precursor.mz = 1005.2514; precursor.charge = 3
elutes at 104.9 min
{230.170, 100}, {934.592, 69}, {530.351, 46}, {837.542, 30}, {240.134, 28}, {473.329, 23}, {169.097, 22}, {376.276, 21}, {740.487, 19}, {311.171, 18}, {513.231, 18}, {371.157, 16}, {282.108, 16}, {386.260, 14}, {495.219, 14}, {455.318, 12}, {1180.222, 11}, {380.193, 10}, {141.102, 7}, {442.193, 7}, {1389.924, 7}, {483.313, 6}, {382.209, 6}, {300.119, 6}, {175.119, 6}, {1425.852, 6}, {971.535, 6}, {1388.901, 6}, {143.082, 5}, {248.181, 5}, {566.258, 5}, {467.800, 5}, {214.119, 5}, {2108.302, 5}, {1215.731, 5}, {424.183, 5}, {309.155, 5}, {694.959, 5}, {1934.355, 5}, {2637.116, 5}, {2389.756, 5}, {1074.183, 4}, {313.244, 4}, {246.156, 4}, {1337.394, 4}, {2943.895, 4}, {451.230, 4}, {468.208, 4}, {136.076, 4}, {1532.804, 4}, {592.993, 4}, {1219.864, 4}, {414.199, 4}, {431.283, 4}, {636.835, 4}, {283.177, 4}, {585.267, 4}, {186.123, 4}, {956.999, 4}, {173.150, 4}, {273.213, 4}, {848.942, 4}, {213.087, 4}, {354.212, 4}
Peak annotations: 376.276 y1 +K[+229.1629] | 473.329 y2 +P | 530.351 y3 +G | 740.487 y5 +PI | 837.542 y6 +P | 934.592 y7 +P | 467.800 y7 2+ | 1388.901 y9 +PK[+229.1629] | 694.959 y9 2+ | 1074.183 y15 2+ | 1180.222 y17 2+ +PD | 1215.731 y18 2+ +A | 300.119 b3 +DSP | 371.157 b4 +A | 442.193 b5 +A | 513.231 b6 +A | 455.318 y2-H2O | 282.108 b3-H2O | 424.183 b5-H2O | 495.219 b6-H2O | 566.258 b7-H2O | 414.199 a5 | 141.102 internal PA-CO | 143.082 internal AA | 169.097 internal PA | 213.087 internal PD | 214.119 internal AAA | 240.134 internal PAA | 311.171 internal PAAA | 382.209 internal PAAAA | 230.170 cleaved tag
Ranked matches:
* DSPAAAAAPDGATATK[+229.1629]PK[+229.1629]PPPIGPK[+229.1629] [99%]
Mods: a TMT 6/10/11-plex tag on K16, a TMT 6/10/11-plex tag on K18 and a TMT 6/10/11-plex tag on K25
Calculated mass: 3012.7217 Da
Mass error: +3.6 ppm
Intensity explained: 77%
Backbone bonds with an ion: 14 of 24

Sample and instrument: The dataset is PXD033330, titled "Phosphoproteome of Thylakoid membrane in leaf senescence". The material is from Arabidopsis thaliana. Sample conditions: material: leaf thylakoid membrane; extract: phosphopeptides (Fe3+-NTA IMAC enrichment); fraction: 03. Proteolysis: trypsin. The instrument was Q Exactive.